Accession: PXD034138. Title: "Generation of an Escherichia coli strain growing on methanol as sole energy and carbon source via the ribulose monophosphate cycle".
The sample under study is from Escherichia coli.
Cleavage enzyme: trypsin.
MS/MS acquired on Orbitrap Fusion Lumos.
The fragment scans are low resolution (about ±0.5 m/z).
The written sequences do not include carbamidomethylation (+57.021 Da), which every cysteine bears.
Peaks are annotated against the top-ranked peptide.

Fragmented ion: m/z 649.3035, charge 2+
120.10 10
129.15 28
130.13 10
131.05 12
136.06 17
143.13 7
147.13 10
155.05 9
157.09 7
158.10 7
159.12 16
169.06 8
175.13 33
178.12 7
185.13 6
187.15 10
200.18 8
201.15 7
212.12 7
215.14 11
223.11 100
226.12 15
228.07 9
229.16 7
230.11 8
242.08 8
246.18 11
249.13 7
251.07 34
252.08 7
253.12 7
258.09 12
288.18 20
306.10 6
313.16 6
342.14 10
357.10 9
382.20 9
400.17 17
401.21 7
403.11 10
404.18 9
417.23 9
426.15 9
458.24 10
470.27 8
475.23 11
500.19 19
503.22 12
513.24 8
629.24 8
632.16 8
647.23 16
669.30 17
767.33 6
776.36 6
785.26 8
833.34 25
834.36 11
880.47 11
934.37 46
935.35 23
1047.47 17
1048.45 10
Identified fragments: 175.13: y(1), 306.10: y(2), 500.19: y(4), 647.23: y(5), 776.36: y(6), 833.34: y(7), 417.23: y(7) 2+, 934.37: y(8), 1047.47: y(9), 251.07: b(2), 157.09: y(1)-H2O, 158.10: y(1)-NH3, 288.18: y(2)-H2O, 426.15: y(3)-NH3, 223.11: a(2), 120.10: imm F, 136.06: imm Y, 834.36: y(7) isotope, 935.35: y(8) isotope, 1048.45: y(9) isotope
Matches:
1. SYITGEFGHMR, 99%
Mods: none | Molecular formula: C57H84N16O17S | Monoisotopic mass: 1296.5921 Da | Error: +0.3 ppm | Intensity explained: 50% | Taxon: Escherichia coli | Order not shown by the fragments: S1-Y2, G8-H9